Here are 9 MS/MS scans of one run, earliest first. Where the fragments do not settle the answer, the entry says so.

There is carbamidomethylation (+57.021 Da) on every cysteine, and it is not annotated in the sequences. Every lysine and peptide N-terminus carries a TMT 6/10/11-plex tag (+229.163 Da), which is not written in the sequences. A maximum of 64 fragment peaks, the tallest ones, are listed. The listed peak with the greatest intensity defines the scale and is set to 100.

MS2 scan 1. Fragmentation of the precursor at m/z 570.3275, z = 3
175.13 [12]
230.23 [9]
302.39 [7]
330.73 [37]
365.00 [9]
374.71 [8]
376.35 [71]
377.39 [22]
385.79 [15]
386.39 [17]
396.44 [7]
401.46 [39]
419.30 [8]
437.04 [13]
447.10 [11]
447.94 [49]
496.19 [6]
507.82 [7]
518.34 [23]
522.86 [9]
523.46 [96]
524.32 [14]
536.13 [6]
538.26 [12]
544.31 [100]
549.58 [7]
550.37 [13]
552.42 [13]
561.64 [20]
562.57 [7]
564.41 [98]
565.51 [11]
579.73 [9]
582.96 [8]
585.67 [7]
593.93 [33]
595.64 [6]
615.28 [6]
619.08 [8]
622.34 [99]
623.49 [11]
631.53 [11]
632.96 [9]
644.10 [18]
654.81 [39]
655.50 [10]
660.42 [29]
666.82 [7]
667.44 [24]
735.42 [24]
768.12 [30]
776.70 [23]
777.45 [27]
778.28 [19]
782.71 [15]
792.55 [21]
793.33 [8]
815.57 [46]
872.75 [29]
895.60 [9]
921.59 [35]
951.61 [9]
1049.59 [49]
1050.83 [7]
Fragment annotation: no assignments
Best match: not identified
Precursor neutral mass: 1707.961 Da

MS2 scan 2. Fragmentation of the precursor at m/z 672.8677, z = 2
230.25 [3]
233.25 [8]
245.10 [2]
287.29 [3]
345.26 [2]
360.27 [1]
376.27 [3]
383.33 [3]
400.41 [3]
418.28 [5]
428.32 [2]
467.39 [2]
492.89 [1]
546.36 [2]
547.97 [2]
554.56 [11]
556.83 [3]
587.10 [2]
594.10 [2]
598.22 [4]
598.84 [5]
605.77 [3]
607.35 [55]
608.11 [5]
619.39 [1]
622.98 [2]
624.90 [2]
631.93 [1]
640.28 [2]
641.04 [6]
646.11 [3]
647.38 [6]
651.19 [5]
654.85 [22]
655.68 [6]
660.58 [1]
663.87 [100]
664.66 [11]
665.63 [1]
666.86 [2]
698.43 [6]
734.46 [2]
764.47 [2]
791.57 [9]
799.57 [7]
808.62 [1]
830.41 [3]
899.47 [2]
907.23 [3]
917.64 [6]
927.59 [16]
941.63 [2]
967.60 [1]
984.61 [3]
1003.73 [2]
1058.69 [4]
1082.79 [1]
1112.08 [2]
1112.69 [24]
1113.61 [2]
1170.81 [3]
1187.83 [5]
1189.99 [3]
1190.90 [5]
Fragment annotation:
mz,ion
233.25,y2
418.28,y4
546.36,y5
647.38,y6
734.46,y7
791.57,y8
1058.69,y11
287.29,b1
554.56,b4
698.43,b6
799.57,b7
927.59,b8
984.61,b9
1112.69,b10
400.41,y4-H2O
663.87,p-H2O++
1113.61,b10 13C
Best match: GPGLGSTQGQTI - 99%
Cleavages seen: 8 of 11; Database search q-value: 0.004; Precursor neutral mass: 1343.721 Da; Termini: one end was not made by the enzyme

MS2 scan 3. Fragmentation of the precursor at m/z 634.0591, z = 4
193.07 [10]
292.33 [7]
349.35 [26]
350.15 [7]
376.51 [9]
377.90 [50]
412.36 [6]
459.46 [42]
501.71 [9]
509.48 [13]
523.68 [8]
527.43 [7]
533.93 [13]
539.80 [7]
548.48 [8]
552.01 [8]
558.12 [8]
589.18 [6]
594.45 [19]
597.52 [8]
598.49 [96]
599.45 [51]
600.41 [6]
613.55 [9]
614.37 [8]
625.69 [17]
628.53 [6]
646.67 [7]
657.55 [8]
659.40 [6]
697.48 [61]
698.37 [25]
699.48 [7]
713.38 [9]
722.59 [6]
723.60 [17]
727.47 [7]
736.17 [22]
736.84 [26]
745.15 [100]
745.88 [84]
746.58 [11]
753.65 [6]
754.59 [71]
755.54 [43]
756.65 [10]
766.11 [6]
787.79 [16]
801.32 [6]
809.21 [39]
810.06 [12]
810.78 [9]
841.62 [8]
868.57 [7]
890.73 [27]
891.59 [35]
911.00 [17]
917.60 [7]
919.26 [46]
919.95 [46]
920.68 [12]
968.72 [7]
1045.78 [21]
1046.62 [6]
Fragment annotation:
mz,ion
868.57,y7
745.15,y13++
809.21,y14++
890.73,y15++
919.26,y16++
968.72,y17++
527.43,b3
598.49,b4
697.48,b5
754.59,b6
917.60,b7
1045.78,b8
736.17,y13-H2O++
509.48,b3-H2O
613.55,b10-H2O++
412.36,a2
698.37,b5 13C
755.54,b6 13C
1046.62,b8 13C
Best match: IPSAVGYQPTLATDMGTM(ox)QER with a sodium ion in place of a proton (+21.982 Da); the site is not settled - 35%; or IPSAVGYQPTLATDM(ox)GTMQER with a sodium ion in place of a proton (+21.982 Da) (unlocalised) - 5%
The doubt is over which residue is modified.
Precursor neutral mass: 2532.207 Da

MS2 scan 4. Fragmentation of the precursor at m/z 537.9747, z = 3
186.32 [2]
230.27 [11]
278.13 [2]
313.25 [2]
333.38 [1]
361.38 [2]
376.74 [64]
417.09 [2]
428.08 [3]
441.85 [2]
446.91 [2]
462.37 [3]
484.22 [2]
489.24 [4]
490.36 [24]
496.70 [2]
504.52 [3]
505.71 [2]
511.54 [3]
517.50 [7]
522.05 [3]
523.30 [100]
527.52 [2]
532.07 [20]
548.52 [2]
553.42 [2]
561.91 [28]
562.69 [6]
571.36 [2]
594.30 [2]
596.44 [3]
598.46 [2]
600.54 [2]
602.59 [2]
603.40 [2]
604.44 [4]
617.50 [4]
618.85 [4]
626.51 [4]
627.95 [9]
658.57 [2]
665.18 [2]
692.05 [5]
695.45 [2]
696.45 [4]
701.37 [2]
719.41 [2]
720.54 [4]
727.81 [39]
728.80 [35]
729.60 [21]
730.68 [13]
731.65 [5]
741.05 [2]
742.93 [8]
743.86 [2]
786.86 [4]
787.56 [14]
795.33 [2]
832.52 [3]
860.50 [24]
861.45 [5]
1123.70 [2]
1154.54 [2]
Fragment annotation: no assignments
Best match: none found
Precursor neutral mass: 1610.902 Da

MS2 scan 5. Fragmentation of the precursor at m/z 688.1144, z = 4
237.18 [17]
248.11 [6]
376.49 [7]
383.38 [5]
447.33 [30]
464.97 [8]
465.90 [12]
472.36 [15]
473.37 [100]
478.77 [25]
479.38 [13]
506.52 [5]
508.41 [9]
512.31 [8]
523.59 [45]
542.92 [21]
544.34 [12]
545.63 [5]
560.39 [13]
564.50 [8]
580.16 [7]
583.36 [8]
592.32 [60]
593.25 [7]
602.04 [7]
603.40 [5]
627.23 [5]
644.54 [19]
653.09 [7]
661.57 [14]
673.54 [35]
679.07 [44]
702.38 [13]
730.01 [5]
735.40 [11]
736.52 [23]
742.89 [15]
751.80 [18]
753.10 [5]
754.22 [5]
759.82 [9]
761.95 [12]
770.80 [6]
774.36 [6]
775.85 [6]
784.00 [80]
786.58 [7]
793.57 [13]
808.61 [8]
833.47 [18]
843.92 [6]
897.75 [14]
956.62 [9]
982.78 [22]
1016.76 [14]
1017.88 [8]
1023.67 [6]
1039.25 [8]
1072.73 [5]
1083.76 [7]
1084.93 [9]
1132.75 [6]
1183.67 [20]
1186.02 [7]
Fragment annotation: no assignments
Best match: not identified
Precursor neutral mass: 2748.428 Da

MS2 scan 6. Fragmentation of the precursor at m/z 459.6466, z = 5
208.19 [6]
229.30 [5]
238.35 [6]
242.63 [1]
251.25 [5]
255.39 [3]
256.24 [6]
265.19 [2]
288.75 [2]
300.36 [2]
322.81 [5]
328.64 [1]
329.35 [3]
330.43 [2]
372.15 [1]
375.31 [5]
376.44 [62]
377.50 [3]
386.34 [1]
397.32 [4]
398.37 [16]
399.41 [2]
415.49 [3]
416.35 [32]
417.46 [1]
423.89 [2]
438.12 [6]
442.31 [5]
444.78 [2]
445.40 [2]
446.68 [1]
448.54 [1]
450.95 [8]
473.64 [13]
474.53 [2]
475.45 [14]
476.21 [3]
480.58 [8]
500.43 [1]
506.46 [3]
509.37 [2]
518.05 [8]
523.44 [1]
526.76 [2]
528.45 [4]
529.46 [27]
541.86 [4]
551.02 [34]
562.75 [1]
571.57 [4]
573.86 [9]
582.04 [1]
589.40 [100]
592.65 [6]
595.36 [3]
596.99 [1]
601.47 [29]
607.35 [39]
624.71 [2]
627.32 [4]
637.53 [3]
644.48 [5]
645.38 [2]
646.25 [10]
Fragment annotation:
mz,ion
376.44,y1
475.45,y2
518.05,y11+++
551.02,y12+++
589.40,y13+++
329.35,b1
416.35,b2
529.46,b3
644.48,b4
398.37,b2-H2O
377.50,y1 13C
399.41,b2-H2O 13C
417.46,b2 13C
645.38,b4 13C
Best match: VSLDVNHFAPEELTVK + a calcium ion in place of two protons (+37.947 Da) (site open) - 90%
Precursor neutral mass: 2293.197 Da

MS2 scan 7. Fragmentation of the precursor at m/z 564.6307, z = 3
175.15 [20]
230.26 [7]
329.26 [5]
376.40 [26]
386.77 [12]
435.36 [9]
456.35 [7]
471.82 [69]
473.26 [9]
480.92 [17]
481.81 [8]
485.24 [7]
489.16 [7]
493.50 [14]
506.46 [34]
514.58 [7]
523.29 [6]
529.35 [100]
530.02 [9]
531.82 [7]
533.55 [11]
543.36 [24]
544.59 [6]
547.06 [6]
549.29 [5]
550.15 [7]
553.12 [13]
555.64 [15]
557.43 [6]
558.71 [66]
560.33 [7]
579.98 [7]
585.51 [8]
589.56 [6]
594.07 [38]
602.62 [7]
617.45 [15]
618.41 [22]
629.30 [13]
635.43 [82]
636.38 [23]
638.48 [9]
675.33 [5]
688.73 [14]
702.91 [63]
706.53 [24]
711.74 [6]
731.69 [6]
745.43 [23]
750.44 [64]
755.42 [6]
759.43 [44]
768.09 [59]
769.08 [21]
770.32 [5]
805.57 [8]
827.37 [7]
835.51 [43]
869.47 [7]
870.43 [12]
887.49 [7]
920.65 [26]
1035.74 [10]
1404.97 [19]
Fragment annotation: no assignments
Best match: unknown
Precursor neutral mass: 1690.870 Da

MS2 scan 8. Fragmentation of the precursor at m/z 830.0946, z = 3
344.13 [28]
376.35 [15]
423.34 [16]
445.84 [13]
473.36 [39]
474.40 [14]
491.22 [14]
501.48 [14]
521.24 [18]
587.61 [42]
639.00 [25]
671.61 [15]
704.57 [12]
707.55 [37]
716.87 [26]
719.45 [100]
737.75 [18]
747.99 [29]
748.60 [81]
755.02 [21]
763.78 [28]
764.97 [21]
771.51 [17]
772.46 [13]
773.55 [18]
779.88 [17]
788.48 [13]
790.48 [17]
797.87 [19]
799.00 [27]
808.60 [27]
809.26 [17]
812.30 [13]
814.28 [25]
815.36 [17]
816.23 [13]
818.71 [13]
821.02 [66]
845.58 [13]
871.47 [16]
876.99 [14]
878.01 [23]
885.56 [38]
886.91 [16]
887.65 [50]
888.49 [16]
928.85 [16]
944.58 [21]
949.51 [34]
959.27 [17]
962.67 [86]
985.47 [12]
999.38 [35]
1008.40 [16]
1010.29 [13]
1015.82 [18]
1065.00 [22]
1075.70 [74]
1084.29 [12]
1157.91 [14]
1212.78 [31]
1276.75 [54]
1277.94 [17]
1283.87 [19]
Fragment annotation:
mz,ion
719.45,y6
962.67,y8
1075.70,y9
1212.78,y10
737.75,y12++
521.24,b3
748.60,b5
845.58,b6
1015.82,b8
1276.75,b10
639.00,b10++
707.55,b11++
885.56,b14++
949.51,b16++
999.38,b17++
1065.00,b18++
1157.91,b19++
944.58,b7 or y8-H2O
1277.94,b10 13C
Best match: GYALNPVANFHLQN(deam)GAVMWR - 95%
Cleavages seen: 12 of 19; Precursor neutral mass: 2487.262 Da

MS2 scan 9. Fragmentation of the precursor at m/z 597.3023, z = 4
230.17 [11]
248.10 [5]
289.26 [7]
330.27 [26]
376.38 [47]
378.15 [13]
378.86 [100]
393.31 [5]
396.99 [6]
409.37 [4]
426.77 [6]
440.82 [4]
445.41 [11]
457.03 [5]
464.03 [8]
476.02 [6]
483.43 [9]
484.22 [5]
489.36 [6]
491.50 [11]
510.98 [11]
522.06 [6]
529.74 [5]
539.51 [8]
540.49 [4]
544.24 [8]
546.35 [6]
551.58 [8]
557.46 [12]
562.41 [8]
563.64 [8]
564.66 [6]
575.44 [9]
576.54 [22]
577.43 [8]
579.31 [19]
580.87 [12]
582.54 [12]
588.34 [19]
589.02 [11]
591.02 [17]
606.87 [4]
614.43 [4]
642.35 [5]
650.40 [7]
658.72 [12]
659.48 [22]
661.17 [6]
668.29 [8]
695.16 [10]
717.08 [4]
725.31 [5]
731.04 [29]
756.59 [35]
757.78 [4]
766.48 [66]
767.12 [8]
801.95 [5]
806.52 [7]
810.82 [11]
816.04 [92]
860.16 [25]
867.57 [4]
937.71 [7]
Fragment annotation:
mz,ion
376.38,y1
562.41,y2
659.48,y3
330.27,y3++
756.59,y4
378.86,y4++
860.16,y13++
393.31,b1
668.29,b3
937.71,b6
731.04,b10++
766.48,b11++
816.04,b12++
650.40,b3-H2O
757.78,y4 13C
Best match: YFQPGDEVWAAVPPWK with a calcium ion in place of two protons (+37.947 Da); the site is not settled - 90%
Precursor neutral mass: 2385.180 Da

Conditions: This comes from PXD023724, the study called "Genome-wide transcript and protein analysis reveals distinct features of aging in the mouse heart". Source organism: Mus musculus. Recorded for this sample: strain: Diversity Outbred; material: heart; mixed in run: 10 mice of ages 6, 12 and 18 months, both sexes. enzyme=trypsin. The spectra come from Orbitrap Fusion, and fragmentation was by CID. Fragment tolerance: 0.5 m/z.